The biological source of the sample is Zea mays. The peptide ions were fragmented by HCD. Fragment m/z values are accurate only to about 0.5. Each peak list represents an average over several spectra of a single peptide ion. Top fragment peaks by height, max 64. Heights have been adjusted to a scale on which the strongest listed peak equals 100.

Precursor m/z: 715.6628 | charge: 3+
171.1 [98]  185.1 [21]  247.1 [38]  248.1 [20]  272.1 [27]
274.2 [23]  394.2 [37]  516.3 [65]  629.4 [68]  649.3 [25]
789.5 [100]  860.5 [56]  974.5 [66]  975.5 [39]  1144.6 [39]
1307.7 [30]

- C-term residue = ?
  Arginine, R.

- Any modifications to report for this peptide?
  Yes. On the peptide: carbamidomethylation on C13.

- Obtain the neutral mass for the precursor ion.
  Subtract 1.00728 from the m/z and multiply the result by 3: 2143.967 Da.

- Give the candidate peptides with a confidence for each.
    DMDDYVVYGLNAC[Carbamidomethyl]LQNVR | 99%

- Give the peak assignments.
  247.1 b_2
274.2 y_2
516.3 y_4
629.4 y_5
789.5 y_6
860.5 y_7
974.5 y_8
975.5 y_8 13C
1144.6 y_10
1307.7 y_11

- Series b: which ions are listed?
  b2.